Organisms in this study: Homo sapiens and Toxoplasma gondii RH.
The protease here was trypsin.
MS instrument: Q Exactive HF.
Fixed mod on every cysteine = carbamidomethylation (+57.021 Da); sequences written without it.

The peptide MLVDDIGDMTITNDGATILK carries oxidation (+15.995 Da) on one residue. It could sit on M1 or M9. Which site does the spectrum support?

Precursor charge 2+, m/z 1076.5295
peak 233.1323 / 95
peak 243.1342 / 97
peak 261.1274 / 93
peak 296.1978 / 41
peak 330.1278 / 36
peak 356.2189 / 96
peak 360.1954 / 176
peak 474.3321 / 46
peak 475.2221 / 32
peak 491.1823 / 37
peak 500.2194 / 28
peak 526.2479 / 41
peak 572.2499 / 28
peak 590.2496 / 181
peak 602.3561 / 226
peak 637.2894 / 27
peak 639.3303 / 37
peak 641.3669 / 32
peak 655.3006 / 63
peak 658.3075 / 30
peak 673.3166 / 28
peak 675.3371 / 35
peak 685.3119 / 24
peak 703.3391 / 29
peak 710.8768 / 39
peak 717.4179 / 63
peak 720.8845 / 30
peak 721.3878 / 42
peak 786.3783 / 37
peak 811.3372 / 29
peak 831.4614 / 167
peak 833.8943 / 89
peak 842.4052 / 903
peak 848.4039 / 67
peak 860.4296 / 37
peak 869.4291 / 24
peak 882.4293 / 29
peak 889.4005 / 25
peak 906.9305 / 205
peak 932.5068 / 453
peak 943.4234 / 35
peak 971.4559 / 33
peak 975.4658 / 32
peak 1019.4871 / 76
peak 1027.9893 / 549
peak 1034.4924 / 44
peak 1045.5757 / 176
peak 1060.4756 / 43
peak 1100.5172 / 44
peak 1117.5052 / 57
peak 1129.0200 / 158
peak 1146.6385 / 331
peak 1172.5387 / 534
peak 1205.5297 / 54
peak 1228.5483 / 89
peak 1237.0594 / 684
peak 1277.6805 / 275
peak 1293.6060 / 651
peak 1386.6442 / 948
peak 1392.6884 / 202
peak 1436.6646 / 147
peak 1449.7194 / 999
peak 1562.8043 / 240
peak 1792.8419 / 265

The signal assigned to y(12) at 1277.6805, y(14) at 1449.7194 and y(17) at 1792.8419 is compatible with M1 and not with M9. It is on M1, making the peptide M[Oxidation]LVDDIGDMTITNDGATILK.

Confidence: confident
Assigned peaks:
* 233.1323 = a(2)
* 261.1274 = b(2)
* 296.1978 = b(3)-CH4SO
* 330.1278 = internal VDD
* 360.1954 = b(3)
* 474.3321 = y(4)
* 475.2221 = b(4)
* 526.2479 = b(5)-CH4SO
* 572.2499 = b(5)-H2O
* 590.2496 = b(5)
* 639.3303 = y(12) 2+
* 675.3371 = a(6)
* 685.3119 = b(6)-H2O
* 703.3391 = b(6)
* 717.4179 = y(7)
* 831.4614 = y(8)
* 932.5068 = y(9)
* 1045.5757 = y(10)
* 1146.6385 = y(11)
* 1277.6805 = y(12)
* 1392.6884 = y(13)
* 1449.7194 = y(14)
* 1562.8043 = y(15)
* 1792.8419 = y(17)